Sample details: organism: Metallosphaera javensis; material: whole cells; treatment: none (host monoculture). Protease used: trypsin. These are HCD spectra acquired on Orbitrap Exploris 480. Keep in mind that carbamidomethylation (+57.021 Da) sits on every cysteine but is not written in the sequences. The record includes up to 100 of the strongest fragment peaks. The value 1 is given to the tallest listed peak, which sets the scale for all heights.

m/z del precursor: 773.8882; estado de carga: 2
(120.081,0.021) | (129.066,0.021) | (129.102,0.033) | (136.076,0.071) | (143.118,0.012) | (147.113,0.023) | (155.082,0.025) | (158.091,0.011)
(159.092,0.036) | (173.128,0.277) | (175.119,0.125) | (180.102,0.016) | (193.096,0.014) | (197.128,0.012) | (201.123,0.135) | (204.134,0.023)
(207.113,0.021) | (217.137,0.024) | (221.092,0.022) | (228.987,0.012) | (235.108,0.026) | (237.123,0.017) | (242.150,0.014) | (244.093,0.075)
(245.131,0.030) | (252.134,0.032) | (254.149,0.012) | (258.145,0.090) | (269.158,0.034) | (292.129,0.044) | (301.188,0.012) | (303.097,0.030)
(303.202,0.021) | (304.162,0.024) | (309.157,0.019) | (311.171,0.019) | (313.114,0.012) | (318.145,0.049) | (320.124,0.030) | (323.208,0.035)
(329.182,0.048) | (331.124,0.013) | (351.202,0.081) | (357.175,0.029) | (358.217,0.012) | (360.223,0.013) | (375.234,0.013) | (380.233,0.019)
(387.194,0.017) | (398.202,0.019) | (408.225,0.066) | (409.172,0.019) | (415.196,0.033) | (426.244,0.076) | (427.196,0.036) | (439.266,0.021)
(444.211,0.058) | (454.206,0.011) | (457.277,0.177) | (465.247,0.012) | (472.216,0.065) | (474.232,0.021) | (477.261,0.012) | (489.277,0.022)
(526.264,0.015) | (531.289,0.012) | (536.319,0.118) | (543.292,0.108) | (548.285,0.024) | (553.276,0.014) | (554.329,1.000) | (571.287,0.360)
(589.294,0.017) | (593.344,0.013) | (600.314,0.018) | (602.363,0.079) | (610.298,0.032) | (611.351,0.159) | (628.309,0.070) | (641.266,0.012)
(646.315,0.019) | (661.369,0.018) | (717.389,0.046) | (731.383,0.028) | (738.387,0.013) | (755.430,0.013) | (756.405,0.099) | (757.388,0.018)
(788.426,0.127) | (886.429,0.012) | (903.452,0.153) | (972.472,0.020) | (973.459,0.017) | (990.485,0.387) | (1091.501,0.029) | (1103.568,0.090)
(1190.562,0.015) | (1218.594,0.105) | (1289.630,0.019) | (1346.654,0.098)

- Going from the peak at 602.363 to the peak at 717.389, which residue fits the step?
  The distance between the peaks is 115.026, which fits the residue mass of aspartate (D), 115.027.

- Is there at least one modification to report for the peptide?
  No, there is none to report.

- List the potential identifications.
  SIGADISDADINSIR
Assignment confidence: 99%

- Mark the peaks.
  158.091 is y1-NH3+ | 173.128 is a2+ | 175.119 is y1+ | 201.123 is b2+ | 242.150 is int(IGA) | 244.093 is int(GAD) | 258.145 is b3+ | 301.188 is a4+ | 311.171 is b4-H2O+ | 329.182 is b4+ | 357.175 is int(IGAD) | 375.234 is y3+ | 444.211 is b5+ | 489.277 is y4+ | 602.363 is y5+ | 717.389 is y6+ | 788.426 is y7+ | 886.429 is y8-NH3+ | 903.452 is y8+ | 972.472 is y9-H2O+ | 973.459 is y9-NH3+ | 990.485 is y9+ | 1103.568 is y10+ | 1218.594 is y11+ | 1289.630 is y12+ | 1346.654 is y13+